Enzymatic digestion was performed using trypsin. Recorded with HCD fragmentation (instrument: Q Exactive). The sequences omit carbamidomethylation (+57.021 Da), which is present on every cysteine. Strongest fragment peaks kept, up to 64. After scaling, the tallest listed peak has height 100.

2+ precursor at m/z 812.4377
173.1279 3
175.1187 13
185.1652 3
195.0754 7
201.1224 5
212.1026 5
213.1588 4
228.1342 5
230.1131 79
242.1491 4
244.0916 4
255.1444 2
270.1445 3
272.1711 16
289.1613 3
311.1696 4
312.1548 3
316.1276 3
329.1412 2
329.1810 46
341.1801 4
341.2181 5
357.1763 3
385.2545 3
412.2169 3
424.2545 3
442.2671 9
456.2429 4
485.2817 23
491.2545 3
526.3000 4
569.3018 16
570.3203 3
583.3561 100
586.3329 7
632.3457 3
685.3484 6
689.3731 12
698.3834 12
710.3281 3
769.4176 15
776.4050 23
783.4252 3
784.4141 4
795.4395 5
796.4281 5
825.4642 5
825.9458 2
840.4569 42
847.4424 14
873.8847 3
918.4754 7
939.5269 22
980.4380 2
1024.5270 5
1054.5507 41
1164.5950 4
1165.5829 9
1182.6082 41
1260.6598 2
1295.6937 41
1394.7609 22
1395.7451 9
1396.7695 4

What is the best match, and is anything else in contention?
TQVLQDVAADPTLPR
Confidence: 99%

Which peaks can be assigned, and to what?
175.12 = y1, 272.17 = y2, 385.25 = y3, 583.36 = y5, 698.38 = y6, 769.42 = y7, 840.46 = y8, 939.53 = y9, 1054.55 = y10, 1182.61 = y11, 1295.69 = y12, 1394.76 = y13, 230.11 = b2, 329.18 = b3, 442.27 = b4, 570.32 = b5, 685.35 = b6, 784.41 = b7, 255.14 = y2-17, 412.22 = y8-17(2+), 1164.60 = y11-18, 1165.58 = y11-17, 689.37 = y13-17(2+), 212.10 = b2-18, 311.17 = b3-18, 312.15 = b3-17, 424.25 = b4-18, 185.17 = internal VL-28, 213.16 = internal VL, 228.13 = internal QV, 242.15 = internal LQ, 244.09 = internal QD, 341.22 = internal QVL, 357.18 = internal LQD, 456.24 = internal VLQD

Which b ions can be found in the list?
b2, b3, b4, b5, b6 and b7.

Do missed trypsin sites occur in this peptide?
Missed cleavages: none.